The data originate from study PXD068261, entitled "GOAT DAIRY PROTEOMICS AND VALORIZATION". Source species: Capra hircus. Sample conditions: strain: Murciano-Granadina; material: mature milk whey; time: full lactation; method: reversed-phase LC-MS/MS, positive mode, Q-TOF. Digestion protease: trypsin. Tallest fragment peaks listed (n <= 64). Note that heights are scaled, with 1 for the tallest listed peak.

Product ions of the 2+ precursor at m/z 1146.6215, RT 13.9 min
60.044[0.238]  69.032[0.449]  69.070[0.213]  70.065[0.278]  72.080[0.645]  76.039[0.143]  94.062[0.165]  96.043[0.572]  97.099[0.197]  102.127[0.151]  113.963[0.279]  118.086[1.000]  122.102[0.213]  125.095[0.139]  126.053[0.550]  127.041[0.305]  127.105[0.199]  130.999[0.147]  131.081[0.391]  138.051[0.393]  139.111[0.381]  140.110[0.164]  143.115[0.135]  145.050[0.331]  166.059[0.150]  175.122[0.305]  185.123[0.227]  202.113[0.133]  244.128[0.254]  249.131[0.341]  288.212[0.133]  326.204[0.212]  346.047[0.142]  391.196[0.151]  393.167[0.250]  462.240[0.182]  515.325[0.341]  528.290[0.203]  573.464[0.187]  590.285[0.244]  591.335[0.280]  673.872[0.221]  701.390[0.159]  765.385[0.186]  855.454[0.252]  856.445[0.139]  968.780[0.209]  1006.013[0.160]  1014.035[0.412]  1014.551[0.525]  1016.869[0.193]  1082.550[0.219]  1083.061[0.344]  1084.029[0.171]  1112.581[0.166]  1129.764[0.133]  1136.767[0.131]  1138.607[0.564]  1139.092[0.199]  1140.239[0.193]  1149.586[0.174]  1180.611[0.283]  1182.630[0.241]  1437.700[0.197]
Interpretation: KHPINHQGLSPEVPNENLLR
Certainty: possible
Other contenders: none in contention
Neutral mass: 2291.228 Da
Fragment matches: 60.044 immonium S, 70.065 immonium P, 72.080 immonium V, 175.122 y1, 249.131 b2-NH3, 515.325 y4, 855.454 b7, 1014.035 y18++, 1082.550 y19++, 1083.061 y19++ isotope, 1112.581 b10, 1180.611 y10